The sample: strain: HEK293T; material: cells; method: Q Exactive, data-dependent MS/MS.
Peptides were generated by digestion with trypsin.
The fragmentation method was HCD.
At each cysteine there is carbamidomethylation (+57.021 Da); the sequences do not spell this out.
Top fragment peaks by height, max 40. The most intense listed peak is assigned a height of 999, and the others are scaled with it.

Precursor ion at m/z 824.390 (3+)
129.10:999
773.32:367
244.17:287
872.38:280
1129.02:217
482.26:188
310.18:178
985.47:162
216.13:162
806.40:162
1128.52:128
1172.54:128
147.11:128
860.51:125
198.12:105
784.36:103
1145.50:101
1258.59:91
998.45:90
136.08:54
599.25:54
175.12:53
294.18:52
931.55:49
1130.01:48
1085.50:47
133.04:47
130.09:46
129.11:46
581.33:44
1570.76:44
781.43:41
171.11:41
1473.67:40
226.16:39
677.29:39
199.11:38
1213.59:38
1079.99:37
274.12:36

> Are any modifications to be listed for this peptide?
None to report.

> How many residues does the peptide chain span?
It contains 21 residues.

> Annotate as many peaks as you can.
129.10 → y1-H2O
130.09 → y1-NH3
133.04 → imm. C(cam)
136.08 → imm. Y
147.11 → y1
198.12 → b2-H2O
199.11 → b2-NH3
216.13 → b2
310.18 → y2
599.25 → y4
773.32 → y6
872.38 → y7
985.47 → y8
1079.99 → y18++
1128.52 → y19++
1129.02 → y19++ iso1
1145.50 → y9
1213.59 → b11
1258.59 → y10

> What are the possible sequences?
KSPSEARQDVDLCLVSSCEYK 99%

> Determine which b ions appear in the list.
b2 and b11.

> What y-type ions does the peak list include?
y1, y2, y4, y6, y7, y8, y9, y10, y18 and y19.